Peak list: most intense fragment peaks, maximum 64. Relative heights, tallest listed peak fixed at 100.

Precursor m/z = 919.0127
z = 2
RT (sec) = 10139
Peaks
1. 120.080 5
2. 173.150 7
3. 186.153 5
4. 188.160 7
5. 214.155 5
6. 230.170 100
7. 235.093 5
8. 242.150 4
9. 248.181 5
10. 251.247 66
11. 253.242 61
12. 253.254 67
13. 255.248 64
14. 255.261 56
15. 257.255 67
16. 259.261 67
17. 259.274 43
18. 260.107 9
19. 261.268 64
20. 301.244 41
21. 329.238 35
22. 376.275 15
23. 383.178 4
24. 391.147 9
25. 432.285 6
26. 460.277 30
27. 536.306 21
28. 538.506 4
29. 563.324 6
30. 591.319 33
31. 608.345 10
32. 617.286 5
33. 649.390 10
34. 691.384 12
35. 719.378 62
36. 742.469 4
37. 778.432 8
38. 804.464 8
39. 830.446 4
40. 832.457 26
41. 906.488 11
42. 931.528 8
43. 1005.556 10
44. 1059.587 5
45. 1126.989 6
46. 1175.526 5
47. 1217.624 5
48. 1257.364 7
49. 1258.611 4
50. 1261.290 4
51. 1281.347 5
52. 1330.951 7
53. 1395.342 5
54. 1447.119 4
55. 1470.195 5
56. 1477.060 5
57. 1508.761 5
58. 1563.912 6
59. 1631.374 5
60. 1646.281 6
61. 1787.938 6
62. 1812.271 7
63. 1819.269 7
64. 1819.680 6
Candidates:
1) (+229.16)-VMMQIVQELC(+57.02)K(+229.16) 99%
Modifications: a TMT 6/10/11-plex tag on the N-terminus, carbamidomethylation on C10 and a TMT 6/10/11-plex tag on K11 | Precursor mass error: +1.7 ppm | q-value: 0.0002 | Protein: G domain-containing protein (MGAL_10B044204, A0A8B6F405) | Measured neutral mass: 1836.011 Da | Residues the ladder does not order: none
Explained peaks:
  230.170 tag ion
  301.244 a1
  329.238 b1
  376.275 y1
  391.147 internal MMQ
  432.285 a2
  460.277 b2
  536.306 y2
  563.324 a3
  591.319 b3
  649.390 y3
  691.384 a4
  719.378 b4
  778.432 y4
  804.464 a5
  832.457 b5
  906.488 y5
  931.528 b6
  1005.556 y6
  1059.587 b7

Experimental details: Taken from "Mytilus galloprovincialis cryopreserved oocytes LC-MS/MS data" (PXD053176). The analysed material came from Mytilus galloprovincialis. Sample details: material: oocytes; multiplexed conditions: seawater control, DMSO 1.5 M, ethylene glycol 1.5 M, each cryoprotectant with flash freezing or monitored slow freezing; fraction: 7. The protease used was trypsin. Note that the instrument was LTQ Orbitrap Elite.